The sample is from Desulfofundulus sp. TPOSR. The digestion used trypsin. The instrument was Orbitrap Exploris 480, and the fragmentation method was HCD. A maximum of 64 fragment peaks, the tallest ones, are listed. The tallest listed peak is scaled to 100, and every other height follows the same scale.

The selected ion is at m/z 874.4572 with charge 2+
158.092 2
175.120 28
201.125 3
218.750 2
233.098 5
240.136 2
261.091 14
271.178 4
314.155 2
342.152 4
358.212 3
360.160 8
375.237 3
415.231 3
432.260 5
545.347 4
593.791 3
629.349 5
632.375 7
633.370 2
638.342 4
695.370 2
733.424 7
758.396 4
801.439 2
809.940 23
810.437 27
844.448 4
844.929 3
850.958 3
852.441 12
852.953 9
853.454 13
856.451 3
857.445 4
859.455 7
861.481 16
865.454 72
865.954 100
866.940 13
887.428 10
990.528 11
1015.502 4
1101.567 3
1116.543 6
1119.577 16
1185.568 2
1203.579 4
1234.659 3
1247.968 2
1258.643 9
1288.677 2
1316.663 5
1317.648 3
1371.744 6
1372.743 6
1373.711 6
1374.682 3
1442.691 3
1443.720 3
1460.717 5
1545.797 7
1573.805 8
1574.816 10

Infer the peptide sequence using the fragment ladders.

The precursor at m/z 874.4572, charge 2+, has a neutral mass of 1746.900 Da.

Stepping through the y ions from the C-terminus, beginning from water plus a proton (19.018):
y1 175.120: +156.102 = R
y3 375.237: +200.117 = a gap consistent with L/I + S, or T + V
y4 432.260: +57.023 = G
y5 545.347: +113.087 = L/I
y6 632.375: +87.028 = S
y7 733.424: +101.049 = T
y8 861.481: +128.057 = Q
y9 990.528: +129.047 = E
y10 1119.577: +129.049 = E
Beyond the last y ion, up to the whole peptide (MH+): 628.33 = a stretch of undetermined residues

The b series is read from the N-terminus and starts from a proton (1.007):
b2 261.091: +260.084 = a gap consistent with E + M
b3 360.160: +99.069 = V
b5 629.349: +269.189 = a gap consistent with L/I + R
b6 758.396: +129.047 = E
b7 887.428: +129.032 = E
b8 1015.502: +128.074 = Q
b9 1116.543: +101.041 = T
b10 1203.579: +87.036 = S
b11 1316.663: +113.084 = L/I
b13 1460.717: +144.054 = a gap consistent with G + S
b14 1573.805: +113.088 = L/I
What is left from the last b ion to MH+ less water: 156.09 = R

Across the two ladders, b 1460.717 to the complement of y 375.237: 87.04 = S

Result: {260.084}V{269.189}EEQTSLGSLR, incomplete where a mass is shown. Leu and Ile weigh the same, so both are written L.

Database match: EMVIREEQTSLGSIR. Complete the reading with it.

EM weighs 260.083, for the gap of 260.084.
IR weighs 269.185, for the gap of 269.189.
The whole peptide comes to 1746.893 Da, against 1746.900 measured.

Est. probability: 0.99
Fragment matches: y1-NH3 (158.092), y1 (175.120), int SL (201.125), a2 (233.098), b2 (261.091), y2-NH3 (271.178), b3-H2O (342.152), y3-NH3 (358.212), b3 (360.160), y3 (375.237), y4-NH3 (415.231), y4 (432.260), y5 (545.347), b5 (629.349), y6 (632.375), y11(2+) (638.342), y7 (733.424), b6 (758.396), y14(2+) (809.940), y14(2+) iso1 (810.437), y8-NH3 (844.448), y8 (861.481), precursor-H2O(2+) (865.454), precursor-NH3(2+) (865.954), b7 (887.428), y9 (990.528), b8 (1015.502), y10-H2O (1101.567), b9 (1116.543), y10 (1119.577), b10-H2O (1185.568), b10 (1203.579), y11-NH3 (1258.643), b11 (1316.663), y12-NH3 (1371.744), y12-NH3 iso1 (1372.743), b13-H2O (1442.691), b13 (1460.717), a14 (1545.797), b14 (1573.805), b14 iso1 (1574.816)